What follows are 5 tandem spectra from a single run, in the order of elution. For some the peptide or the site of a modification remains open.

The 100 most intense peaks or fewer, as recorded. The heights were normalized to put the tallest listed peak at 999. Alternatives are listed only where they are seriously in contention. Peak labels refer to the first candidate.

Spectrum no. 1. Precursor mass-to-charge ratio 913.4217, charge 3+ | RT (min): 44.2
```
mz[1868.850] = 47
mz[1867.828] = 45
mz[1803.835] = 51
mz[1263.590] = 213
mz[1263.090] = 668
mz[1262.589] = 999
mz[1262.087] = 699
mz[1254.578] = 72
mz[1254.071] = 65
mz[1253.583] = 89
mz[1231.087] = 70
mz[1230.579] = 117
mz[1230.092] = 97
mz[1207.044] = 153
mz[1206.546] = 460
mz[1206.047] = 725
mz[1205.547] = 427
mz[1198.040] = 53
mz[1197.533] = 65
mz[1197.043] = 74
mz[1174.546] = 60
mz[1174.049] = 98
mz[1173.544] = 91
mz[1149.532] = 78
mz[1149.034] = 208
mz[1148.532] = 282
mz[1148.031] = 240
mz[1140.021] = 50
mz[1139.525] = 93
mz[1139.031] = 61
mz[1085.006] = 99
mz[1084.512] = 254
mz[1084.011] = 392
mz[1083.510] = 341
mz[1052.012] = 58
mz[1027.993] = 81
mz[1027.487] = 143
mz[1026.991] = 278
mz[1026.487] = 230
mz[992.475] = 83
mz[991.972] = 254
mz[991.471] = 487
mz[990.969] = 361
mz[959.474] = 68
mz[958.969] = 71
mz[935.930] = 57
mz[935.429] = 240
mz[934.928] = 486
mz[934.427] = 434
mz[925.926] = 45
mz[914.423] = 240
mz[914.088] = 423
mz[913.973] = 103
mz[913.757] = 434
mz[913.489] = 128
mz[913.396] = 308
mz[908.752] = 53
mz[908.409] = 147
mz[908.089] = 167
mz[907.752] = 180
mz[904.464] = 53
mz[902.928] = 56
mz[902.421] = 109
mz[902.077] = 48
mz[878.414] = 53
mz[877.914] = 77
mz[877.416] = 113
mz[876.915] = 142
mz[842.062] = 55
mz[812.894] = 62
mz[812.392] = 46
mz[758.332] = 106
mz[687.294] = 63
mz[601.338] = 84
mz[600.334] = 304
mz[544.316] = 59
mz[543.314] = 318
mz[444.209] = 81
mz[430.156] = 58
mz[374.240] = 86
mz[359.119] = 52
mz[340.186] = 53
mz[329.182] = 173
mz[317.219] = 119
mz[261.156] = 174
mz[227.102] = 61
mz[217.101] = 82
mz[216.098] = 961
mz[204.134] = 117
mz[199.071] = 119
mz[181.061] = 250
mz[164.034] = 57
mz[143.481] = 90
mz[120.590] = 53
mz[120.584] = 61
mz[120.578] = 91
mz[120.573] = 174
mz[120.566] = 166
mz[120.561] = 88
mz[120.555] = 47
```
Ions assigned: [(199.071, "b2-NH3"), (204.134, "y1"), (216.098, "b2"), (217.101, "b2 isotope"), (227.102, "int. PE"), (261.156, "y2"), (329.182, "b3"), (340.186, "int. PEI"), (359.119, "int. DEN"), (374.240, "y3"), (430.156, "int. DENA"), (444.209, "b4"), (600.334, "y5"), (601.338, "y5 isotope"), (687.294, "b6"), (758.332, "b7"), (812.392, "y13++"), (812.894, "y13++ isotope"), (876.915, "y14++"), (877.416, "y14++ isotope"), (877.914, "y14++ 2nd isotope"), (878.414, "y14++ 3rd isotope"), (907.752, "parent-NH3+++"), (908.089, "parent-NH3+++ isotope"), (934.427, "y15++"), (934.928, "y15++ isotope"), (935.429, "y15++ 2nd isotope"), (935.930, "y15++ 3rd isotope"), (958.969, "y16-CH4SO++"), (959.474, "y16-CH4SO++ isotope"), (990.969, "y16++"), (991.471, "y16++ isotope"), (991.972, "y16++ 2nd isotope"), (992.475, "y16++ 3rd isotope"), (1026.487, "y17++"), (1026.991, "y17++ isotope"), (1027.487, "y17++ 2nd isotope"), (1027.993, "y17++ 3rd isotope"), (1083.510, "y18++"), (1084.011, "y18++ isotope"), (1084.512, "y18++ 2nd isotope"), (1085.006, "y18++ 3rd isotope"), (1139.031, "y19-H2O++"), (1139.525, "y19-NH3++"), (1140.021, "y19-NH3++ isotope"), (1148.031, "y19++"), (1148.532, "y19++ isotope"), (1149.034, "y19++ 2nd isotope"), (1149.532, "y19++ 3rd isotope"), (1173.544, "y20-CH4SO++"), (1174.049, "y20-CH4SO++ isotope"), (1174.546, "y20-CH4SO++ 2nd isotope"), (1205.547, "y20++"), (1206.047, "y20++ isotope"), (1206.546, "y20++ 2nd isotope"), (1207.044, "y20++ 3rd isotope"), (1230.092, "y21-CH4SO++"), (1253.583, "y21-NH3++"), (1262.087, "y21++"), (1262.589, "y21++ isotope"), (1263.090, "y21++ 2nd isotope"), (1263.590, "y21++ 3rd isotope")]
Possible peptides:
1. SQLDENAIDEQESYRNM[Oxidation]VPEIGK[Carbamidomethyl]: toss-up
2. SQLDENAIDEQESYRNM[Oxidation]VPE[Carbamidomethyl]IGK: long shot
3. SQLDENAIDEQE[Carbamidomethyl]SYRNM[Oxidation]VPEIGK: long shot

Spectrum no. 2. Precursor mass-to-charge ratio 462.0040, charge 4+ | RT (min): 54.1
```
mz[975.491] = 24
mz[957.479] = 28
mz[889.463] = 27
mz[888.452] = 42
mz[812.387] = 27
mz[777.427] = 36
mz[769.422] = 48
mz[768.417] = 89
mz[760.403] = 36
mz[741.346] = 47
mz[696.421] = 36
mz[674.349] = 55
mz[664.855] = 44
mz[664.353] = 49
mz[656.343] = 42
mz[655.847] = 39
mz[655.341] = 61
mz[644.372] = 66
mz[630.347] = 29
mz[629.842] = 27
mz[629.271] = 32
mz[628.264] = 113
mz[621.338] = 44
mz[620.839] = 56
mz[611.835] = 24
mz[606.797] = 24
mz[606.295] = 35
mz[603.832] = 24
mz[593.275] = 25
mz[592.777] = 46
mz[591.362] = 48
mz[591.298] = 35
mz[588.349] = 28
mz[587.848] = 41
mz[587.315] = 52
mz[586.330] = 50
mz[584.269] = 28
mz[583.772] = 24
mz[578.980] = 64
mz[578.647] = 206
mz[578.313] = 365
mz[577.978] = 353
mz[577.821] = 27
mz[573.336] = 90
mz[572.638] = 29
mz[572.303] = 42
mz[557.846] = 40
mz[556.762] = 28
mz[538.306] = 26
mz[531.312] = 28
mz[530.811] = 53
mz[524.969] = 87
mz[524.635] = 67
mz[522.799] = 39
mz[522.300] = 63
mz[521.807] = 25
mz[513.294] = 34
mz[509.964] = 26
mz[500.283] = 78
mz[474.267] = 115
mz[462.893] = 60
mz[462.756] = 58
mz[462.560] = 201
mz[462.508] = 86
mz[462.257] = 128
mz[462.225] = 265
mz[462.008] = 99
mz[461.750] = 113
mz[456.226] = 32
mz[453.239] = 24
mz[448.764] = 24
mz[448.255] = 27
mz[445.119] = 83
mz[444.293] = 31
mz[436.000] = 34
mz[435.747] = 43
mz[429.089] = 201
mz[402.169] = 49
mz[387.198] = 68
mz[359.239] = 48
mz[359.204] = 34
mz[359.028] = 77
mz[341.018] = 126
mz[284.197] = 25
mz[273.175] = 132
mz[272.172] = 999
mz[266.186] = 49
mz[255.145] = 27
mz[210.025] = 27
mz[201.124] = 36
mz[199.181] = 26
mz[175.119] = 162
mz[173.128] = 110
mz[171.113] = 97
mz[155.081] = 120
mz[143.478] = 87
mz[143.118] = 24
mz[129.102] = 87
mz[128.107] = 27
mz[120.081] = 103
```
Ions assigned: [(120.081, "imm. F"), (128.107, "a1"), (175.119, "y1"), (255.145, "y2-NH3"), (266.186, "b2-H2O"), (272.172, "y2"), (273.175, "y2 isotope"), (284.197, "b2"), (387.198, "y3"), (448.764, "b7++"), (500.283, "y4"), (513.294, "b8-H2O++"), (522.300, "b8++"), (522.799, "b8++ isotope"), (586.330, "b9++"), (587.315, "y5"), (620.839, "b10-H2O++"), (621.338, "b10-H2O++ isotope"), (629.842, "b10++"), (630.347, "b10++ isotope"), (664.353, "b11-H2O++"), (664.855, "b11-H2O++ isotope"), (674.349, "y6")]
Possible peptides:
1. [Acetyl]-LKEVDRIFQSSIDPR: very likely

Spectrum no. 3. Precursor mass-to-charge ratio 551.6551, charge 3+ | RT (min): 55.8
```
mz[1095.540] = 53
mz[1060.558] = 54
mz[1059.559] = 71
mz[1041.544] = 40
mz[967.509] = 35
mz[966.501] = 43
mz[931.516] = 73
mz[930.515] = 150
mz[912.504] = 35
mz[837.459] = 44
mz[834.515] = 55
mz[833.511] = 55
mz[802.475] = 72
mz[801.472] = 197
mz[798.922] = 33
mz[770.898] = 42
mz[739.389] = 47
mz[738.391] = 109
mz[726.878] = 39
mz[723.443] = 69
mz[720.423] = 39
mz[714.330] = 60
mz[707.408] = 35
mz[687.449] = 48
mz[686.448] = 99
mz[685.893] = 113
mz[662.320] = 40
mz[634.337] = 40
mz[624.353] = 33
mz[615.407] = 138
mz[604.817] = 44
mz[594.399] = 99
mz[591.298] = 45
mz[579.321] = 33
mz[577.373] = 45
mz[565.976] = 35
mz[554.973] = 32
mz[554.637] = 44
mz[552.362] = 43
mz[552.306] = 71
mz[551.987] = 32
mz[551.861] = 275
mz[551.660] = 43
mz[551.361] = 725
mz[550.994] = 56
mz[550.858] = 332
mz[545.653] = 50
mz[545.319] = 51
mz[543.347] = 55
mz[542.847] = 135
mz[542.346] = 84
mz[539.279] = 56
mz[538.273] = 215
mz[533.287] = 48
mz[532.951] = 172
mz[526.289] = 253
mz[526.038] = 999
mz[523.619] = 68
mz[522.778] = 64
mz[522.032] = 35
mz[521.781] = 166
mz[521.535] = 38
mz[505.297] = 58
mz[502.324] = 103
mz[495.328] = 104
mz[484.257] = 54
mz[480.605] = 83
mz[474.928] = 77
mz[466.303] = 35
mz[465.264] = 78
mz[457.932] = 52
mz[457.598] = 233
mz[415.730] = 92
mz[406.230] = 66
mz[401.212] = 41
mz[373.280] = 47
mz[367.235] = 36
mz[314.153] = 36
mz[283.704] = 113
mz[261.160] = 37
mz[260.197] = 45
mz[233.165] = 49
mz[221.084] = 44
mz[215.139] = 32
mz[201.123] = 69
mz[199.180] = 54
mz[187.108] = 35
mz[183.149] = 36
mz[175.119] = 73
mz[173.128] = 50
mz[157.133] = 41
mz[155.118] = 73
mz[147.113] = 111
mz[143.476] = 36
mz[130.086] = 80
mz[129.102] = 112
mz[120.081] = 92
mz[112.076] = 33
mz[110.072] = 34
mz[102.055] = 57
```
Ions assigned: [(102.055, "imm. E"), (129.102, "a1"), (130.086, "y1-NH3"), (147.113, "y1"), (260.197, "y2"), (373.280, "y3"), (484.257, "b8++"), (495.328, "b4"), (502.324, "y4"), (577.373, "b5-NH3"), (594.399, "b5"), (615.407, "y5"), (686.448, "y6"), (687.449, "y6 isotope"), (723.443, "b6"), (801.472, "y7"), (802.475, "y7 isotope"), (912.504, "y8-H2O"), (930.515, "y8"), (931.516, "y8 isotope"), (1041.544, "y9-H2O"), (1059.559, "y9"), (1060.558, "y9 isotope")]
Possible peptides:
1. K[Formyl]KPLVEEDALEILK: toss-up
2. KK[Formyl]PLVEEDALEILK: long shot

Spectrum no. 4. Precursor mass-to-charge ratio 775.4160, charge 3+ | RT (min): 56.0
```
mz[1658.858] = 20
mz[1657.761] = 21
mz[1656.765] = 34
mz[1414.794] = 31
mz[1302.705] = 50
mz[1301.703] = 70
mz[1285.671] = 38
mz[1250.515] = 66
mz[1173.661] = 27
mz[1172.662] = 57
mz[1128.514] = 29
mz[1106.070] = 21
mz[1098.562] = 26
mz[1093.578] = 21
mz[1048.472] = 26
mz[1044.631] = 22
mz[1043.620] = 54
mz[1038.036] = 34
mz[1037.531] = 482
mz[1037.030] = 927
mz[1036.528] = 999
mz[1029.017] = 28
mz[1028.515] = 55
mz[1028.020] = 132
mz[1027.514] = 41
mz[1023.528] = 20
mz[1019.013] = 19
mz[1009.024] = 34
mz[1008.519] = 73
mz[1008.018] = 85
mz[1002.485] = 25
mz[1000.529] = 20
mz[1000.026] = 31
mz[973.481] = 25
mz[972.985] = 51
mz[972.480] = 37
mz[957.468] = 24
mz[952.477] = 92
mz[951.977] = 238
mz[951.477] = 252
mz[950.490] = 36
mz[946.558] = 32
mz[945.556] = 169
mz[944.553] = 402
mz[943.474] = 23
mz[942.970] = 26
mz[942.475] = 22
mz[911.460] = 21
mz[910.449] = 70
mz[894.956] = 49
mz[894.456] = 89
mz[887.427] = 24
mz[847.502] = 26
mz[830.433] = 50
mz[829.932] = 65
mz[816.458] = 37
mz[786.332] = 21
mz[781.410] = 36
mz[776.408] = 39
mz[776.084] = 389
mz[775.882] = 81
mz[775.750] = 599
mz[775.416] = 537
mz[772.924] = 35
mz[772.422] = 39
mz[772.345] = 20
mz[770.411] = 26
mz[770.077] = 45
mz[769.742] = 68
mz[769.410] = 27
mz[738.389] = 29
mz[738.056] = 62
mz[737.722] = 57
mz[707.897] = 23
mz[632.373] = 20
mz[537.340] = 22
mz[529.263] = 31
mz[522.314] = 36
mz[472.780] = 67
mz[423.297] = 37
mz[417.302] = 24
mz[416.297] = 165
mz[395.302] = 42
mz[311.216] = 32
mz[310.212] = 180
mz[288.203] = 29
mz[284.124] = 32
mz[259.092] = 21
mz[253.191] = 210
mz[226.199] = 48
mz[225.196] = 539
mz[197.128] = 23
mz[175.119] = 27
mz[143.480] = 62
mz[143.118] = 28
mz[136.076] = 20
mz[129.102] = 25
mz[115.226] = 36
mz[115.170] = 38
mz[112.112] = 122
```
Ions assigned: [(112.112, "a1"), (129.102, "y1-H2O"), (197.128, "int. VP"), (225.196, "a2"), (226.199, "a2 isotope"), (253.191, "b2"), (259.092, "int. EE"), (310.212, "b3"), (311.216, "b3 isotope"), (395.302, "a4"), (416.297, "y3"), (417.302, "y3 isotope"), (423.297, "b4"), (472.780, "y8++"), (522.314, "y9++"), (529.263, "int. PSKTD"), (537.340, "b5"), (632.373, "y5"), (707.897, "y12++"), (769.410, "parent-H2O+++"), (769.742, "parent-NH3+++"), (770.077, "parent-NH3+++ isotope"), (770.411, "parent-NH3+++ 2nd isotope"), (772.422, "y13++"), (772.924, "y13++ isotope"), (775.416, "parent+++"), (775.750, "parent+++ isotope"), (776.084, "parent+++ 2nd isotope"), (781.410, "b7"), (829.932, "y14++"), (830.433, "y14++ isotope"), (847.502, "y7"), (894.456, "y15++"), (894.956, "y15++ isotope"), (910.449, "b8"), (911.460, "b8 isotope"), (942.475, "y16-H2O++"), (942.970, "y16-H2O++ isotope"), (943.474, "y16-H2O++ 2nd isotope"), (944.553, "y8"), (945.556, "y8 isotope"), (946.558, "y8 2nd isotope"), (951.477, "y16++"), (951.977, "y16++ isotope"), (952.477, "y16++ 2nd isotope"), (1008.018, "y17++"), (1008.519, "y17++ isotope"), (1009.024, "y17++ 2nd isotope"), (1023.528, "b9"), (1027.514, "y18-H2O++"), (1028.020, "y18-NH3++"), (1028.515, "y18-NH3++ isotope"), (1029.017, "y18-NH3++ 2nd isotope"), (1036.528, "y18++"), (1037.030, "y18++ isotope"), (1037.531, "y18++ 2nd isotope"), (1038.036, "y18++ 3rd isotope"), (1043.620, "y9"), (1044.631, "y9 isotope"), (1172.662, "y10"), (1173.661, "y10 isotope"), (1301.703, "y11"), (1302.705, "y11 isotope"), (1414.794, "y12"), (1658.858, "y14")]
Possible peptides:
1. [Delta:H(2)C(2)]-ILGLNEDEIEEVPSKTDLRK: likely

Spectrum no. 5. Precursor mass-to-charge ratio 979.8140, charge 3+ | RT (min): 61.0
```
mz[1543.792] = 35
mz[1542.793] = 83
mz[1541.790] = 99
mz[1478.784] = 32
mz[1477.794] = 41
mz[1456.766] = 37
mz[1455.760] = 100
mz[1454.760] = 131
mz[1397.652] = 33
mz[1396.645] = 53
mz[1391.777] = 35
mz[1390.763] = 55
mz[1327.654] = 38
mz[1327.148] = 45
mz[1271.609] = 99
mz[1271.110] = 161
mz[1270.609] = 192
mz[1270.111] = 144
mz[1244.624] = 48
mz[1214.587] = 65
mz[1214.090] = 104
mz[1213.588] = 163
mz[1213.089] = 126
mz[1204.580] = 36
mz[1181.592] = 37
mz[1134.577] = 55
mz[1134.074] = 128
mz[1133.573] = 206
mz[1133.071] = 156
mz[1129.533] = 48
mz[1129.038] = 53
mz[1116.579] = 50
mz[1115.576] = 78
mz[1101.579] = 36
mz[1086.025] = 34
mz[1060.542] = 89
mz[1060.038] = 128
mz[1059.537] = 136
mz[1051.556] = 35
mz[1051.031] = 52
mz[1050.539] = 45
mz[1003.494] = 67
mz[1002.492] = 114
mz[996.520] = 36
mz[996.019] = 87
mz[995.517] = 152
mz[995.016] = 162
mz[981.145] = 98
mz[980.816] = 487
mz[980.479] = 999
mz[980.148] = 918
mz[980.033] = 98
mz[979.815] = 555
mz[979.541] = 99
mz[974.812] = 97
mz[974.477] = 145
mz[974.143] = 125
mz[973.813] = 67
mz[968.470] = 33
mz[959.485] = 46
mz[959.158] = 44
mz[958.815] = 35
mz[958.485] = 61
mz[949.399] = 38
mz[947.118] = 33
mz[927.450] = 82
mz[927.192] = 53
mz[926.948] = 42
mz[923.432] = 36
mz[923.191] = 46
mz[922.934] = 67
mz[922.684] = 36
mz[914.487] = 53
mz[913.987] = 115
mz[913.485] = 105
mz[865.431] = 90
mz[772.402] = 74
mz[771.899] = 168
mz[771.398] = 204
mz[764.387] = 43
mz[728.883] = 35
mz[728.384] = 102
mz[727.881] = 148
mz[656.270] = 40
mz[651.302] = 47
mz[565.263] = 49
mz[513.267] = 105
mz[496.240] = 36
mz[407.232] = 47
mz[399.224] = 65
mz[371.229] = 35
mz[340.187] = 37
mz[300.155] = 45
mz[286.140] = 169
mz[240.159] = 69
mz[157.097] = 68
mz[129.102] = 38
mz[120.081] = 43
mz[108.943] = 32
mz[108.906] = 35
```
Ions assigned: [(120.081, "imm. F"), (129.102, "y1-H2O"), (286.140, "int. VGE"), (300.155, "int. GEL"), (340.187, "int. PLE"), (399.224, "int. VGEL"), (407.232, "y3"), (651.302, "y5"), (727.881, "y12++"), (728.384, "y12++ isotope"), (728.883, "y12++ 2nd isotope"), (764.387, "y6"), (771.398, "y13++"), (771.899, "y13++ isotope"), (772.402, "y13++ 2nd isotope"), (865.431, "y7"), (958.485, "parent-CH4SO+++"), (958.815, "parent-CH4SO+++ isotope"), (959.158, "parent-CH4SO+++ 2nd isotope"), (959.485, "parent-CH4SO+++ 3rd isotope"), (968.470, "b16++"), (973.813, "parent-H2O+++"), (974.143, "parent-H2O+++ isotope"), (974.477, "parent-H2O+++ 2nd isotope"), (974.812, "parent-H2O+++ 3rd isotope"), (979.815, "parent+++"), (980.148, "parent+++ isotope"), (980.479, "parent+++ 2nd isotope"), (980.816, "parent+++ 3rd isotope"), (1002.492, "y8"), (1003.494, "y8 isotope"), (1115.576, "y9"), (1116.579, "y9 isotope"), (1244.624, "y10"), (1390.763, "y12-CH4SO"), (1391.777, "y12-CH4SO isotope"), (1396.645, "b11"), (1397.652, "b11 isotope"), (1454.760, "y12"), (1455.760, "y12 isotope"), (1456.766, "y12 2nd isotope"), (1477.794, "y13-CH4SO"), (1541.790, "y13"), (1542.793, "y13 isotope"), (1543.792, "y13 2nd isotope")]
Possible peptides:
1. KVGELNC[Carbamidomethyl]FEYK[Formyl]SPLEIHTIEDM[Oxidation]IK: toss-up
2. K[Formyl]VGELNC[Carbamidomethyl]FEYKSPLEIHTIEDM[Oxidation]IK: long shot
3. [Formyl]-KVGELNC[Carbamidomethyl]FEYKSPLEIHTIEDM[Oxidation]IK: long shot

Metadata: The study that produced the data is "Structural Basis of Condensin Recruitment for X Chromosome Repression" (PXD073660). Derived from Caenorhabditis elegans. Sample conditions: treatment: BS3 cross-linking; dose: 0.5 mM BS3; extract: in-gel trypsin digest of cross-linked bands. The sample was digested using trypsin. The data come from Orbitrap Ascend.